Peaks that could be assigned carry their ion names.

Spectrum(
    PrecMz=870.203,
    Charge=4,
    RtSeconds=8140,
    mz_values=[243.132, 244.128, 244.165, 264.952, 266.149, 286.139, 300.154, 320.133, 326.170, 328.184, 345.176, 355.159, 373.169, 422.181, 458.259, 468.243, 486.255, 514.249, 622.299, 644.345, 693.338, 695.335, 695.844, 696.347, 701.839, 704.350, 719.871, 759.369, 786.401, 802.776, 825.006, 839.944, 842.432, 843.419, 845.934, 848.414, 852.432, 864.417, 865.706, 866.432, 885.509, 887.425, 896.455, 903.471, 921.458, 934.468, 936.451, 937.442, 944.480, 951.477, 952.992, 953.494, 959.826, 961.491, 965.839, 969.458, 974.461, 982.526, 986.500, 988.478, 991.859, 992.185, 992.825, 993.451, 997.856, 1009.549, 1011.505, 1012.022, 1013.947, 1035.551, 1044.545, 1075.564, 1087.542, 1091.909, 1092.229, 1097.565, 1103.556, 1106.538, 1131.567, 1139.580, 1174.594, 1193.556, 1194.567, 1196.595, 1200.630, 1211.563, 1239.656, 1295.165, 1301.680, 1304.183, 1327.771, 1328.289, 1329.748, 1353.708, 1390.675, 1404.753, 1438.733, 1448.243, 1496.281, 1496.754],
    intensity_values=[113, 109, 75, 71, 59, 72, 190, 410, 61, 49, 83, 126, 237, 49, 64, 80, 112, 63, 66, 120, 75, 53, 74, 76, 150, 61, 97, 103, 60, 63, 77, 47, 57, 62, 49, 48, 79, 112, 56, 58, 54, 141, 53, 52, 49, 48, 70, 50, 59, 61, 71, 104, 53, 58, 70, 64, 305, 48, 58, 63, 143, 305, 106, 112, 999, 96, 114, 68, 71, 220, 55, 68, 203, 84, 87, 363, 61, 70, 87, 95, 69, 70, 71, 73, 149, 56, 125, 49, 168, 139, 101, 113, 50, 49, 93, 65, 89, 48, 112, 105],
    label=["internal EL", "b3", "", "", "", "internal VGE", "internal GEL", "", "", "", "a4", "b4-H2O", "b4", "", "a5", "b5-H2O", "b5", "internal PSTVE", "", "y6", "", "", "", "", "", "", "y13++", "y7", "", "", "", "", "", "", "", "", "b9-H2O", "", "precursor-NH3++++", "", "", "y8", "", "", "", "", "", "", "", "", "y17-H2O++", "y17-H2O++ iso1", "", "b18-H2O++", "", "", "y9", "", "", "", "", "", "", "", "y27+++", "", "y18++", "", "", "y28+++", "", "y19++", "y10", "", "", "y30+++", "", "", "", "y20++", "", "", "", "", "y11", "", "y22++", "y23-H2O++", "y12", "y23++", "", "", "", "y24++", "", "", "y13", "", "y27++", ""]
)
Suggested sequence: SVGELPSTVESLQKVQEQVHTLLSQDQAQAAR isolated at M+1
How sure: fairly confident
Not ruled out: none
Theoretical neutral mass: 3475.7907 Da
Intensity explained: 51%
Bonds covered: 18 of 31
Protein's organism: Homo sapiens
Observed mass: 3476.783 Da (M+1 peak)

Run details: Species in the dataset: Homo sapiens and Mus musculus. Proteins were subjected to digestion with trypsin. Spectra from Q Exactive.